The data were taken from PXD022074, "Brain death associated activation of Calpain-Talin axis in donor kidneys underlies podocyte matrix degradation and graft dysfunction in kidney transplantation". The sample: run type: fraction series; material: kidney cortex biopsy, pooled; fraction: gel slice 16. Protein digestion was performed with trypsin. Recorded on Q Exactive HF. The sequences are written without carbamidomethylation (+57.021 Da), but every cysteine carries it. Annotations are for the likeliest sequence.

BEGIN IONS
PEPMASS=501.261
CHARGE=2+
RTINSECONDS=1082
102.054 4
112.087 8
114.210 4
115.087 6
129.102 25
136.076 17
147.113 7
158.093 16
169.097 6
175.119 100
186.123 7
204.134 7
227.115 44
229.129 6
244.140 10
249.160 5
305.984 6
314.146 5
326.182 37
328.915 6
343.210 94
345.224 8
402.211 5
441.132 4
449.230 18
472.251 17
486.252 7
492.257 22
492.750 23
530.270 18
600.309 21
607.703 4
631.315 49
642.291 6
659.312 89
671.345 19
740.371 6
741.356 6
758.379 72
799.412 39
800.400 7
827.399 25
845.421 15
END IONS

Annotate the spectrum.
175.12: y1
343.21: y3
659.31: b6
758.38: y7
631.32: a6
227.12: b2-17
326.18: y3-17
827.40: b8
492.75: p-17^2
492.26: p-18^2
600.31: y5
671.35: y6
449.23: y8-17^2
530.27: b5
472.25: y4
158.09: y1-17
244.14: b2
112.09: imm(R-17)
229.13: y2-17
169.10: int(PA)
741.36: y7-17
642.29: b6-17
740.37: y7-18
314.15: b3-17
402.21: b4
102.05: imm(E)

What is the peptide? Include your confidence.
SRSAQEPAR
P(correct): 99%
Alternative assignments: none

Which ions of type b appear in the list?
b2, b4, b5, b6 and b8.